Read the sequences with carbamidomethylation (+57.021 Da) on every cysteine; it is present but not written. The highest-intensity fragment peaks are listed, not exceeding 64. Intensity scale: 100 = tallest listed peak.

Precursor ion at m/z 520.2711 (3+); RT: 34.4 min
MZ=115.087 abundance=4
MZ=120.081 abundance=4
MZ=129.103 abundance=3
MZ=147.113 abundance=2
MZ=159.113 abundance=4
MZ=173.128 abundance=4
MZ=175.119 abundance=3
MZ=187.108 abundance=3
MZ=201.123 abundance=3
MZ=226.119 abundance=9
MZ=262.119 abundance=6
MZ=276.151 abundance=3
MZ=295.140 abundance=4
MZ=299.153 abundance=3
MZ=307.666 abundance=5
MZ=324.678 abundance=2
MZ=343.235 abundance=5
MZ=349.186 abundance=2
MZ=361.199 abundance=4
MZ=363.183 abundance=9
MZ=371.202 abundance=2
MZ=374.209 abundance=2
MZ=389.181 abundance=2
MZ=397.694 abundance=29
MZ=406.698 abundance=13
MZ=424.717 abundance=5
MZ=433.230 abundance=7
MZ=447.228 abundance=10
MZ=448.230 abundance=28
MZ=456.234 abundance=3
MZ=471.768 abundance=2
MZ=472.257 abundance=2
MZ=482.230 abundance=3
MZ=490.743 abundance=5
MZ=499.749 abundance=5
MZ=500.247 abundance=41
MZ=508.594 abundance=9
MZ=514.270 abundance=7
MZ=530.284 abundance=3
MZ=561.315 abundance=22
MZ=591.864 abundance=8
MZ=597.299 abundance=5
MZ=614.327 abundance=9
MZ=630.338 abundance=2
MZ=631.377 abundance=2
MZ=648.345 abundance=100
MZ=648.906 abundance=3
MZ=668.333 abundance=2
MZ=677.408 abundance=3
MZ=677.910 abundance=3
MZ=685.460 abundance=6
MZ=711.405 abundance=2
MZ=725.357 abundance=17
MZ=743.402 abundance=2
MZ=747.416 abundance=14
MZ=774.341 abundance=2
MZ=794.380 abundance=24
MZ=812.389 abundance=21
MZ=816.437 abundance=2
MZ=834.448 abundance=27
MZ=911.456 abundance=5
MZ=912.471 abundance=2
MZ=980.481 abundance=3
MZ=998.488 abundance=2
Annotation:
int(SV-CO): 159.113
int(SL-CO): 173.128
y1: 175.119
int(SV): 187.108
int(SL): 201.123
int(PQ): 226.119
b5++: 299.153
y5++: 324.678
y2: 361.199
b6++: 363.183
b3: 371.202
y6++: 374.209
b7-H2O++: 397.694
b7++: 406.698
b8-H2O++: 447.228
y3: 448.230
b8++: 456.234
b9-H2O++: 490.743
b9++: 499.749
b4: 500.247
prec-H2O+++: 514.270
y9++: 530.284
y4: 561.315
b5: 597.299
y5-H2O: 630.338
y5: 648.345
b6: 725.357
y6: 747.416
b7-H2O: 794.380
b7: 812.389
y7-H2O: 816.437
y7: 834.448
b8: 911.456
b9-H2O: 980.481
b9: 998.488
Candidates, best first:
1. DRVEPQSVSLSWR | 0.99
Modified residues: none; Molecular formula: C67H107N21O22; Monoisotopic mass: 1557.7900 Da; Explained intensity: 80%; Bond coverage: 10 of 12; Neutral mass: 1557.791 Da; Order not fixed by the main ion series: D1-V3

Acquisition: Sample conditions: run type: standard. Fragmentation technique: HCD. The peptides are synthetic standards.